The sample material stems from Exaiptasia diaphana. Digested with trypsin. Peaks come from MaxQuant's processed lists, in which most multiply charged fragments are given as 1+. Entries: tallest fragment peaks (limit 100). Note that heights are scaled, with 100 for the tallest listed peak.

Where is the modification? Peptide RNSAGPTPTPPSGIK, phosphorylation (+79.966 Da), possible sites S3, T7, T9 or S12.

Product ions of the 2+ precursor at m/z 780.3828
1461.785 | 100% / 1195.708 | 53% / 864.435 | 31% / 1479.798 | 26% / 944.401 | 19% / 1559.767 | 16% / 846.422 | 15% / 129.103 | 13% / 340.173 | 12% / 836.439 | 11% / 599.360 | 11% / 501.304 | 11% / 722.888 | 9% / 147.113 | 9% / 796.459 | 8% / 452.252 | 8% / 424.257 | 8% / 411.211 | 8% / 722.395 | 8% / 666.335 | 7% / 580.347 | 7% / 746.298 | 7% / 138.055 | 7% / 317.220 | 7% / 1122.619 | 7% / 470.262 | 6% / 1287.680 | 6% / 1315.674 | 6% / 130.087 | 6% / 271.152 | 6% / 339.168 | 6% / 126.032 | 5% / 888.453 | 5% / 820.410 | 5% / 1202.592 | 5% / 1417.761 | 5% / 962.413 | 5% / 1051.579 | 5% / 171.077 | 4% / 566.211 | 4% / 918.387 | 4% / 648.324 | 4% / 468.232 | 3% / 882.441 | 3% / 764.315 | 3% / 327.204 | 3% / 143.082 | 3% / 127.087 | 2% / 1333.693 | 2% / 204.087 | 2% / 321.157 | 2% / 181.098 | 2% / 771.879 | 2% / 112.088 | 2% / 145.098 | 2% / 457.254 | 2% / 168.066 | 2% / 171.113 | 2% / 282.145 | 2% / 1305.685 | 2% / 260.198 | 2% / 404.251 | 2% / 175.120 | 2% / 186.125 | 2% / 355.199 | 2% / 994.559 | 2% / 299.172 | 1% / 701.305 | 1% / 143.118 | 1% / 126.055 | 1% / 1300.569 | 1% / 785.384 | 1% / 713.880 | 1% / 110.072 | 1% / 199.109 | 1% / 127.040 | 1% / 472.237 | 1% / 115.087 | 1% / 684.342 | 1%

A modification at S3 accounts for b5 at 566.211, y11 at 1051.579 and y12 at 1122.619, whereas one at T7 does not. The fragment evidence, y8 at 796.459, y11 at 1051.579 and y12 at 1122.619, agrees with S3 but not with T9. A fit to y5 at 501.304, y8 at 796.459 and y12 at 1122.619 is obtained with S3 and not with S12. The site is S3, and the peptide is written RNS[Phospho]AGPTPTPPSGIK.

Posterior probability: 99%
Peak assignments:
m/z 112.088: imm(R-NH3)
m/z 129.103: y1-H2O
m/z 130.087: y1-NH3
m/z 147.113: y1
m/z 260.198: y2
m/z 271.152: b2
m/z 282.145: internal-PPS
m/z 317.220: y3
m/z 339.168: internal-PPSG
m/z 340.173: b3-H3PO4
m/z 355.199: internal-PSGI
m/z 404.251: y4
m/z 411.211: b4-H3PO4
m/z 452.252: internal-PPSGI
m/z 468.232: b5-H3PO4
m/z 501.304: y5
m/z 566.211: b5
m/z 580.347: y6-H2O
m/z 666.335: b7-H3PO4
m/z 746.298: b7-H2O
m/z 764.315: b7
m/z 771.879: precursor-NH3^2
m/z 796.459: y8
m/z 864.435: b9-H3PO4
m/z 944.401: b9-H2O
m/z 962.413: b9
m/z 994.559: y10
m/z 1051.579: y11
m/z 1122.619: y12
m/z 1202.592: b13-H3PO4
m/z 1300.569: b13
m/z 1305.685: y14-H3PO4
m/z 1315.674: b14-H3PO4
m/z 1559.767: precursor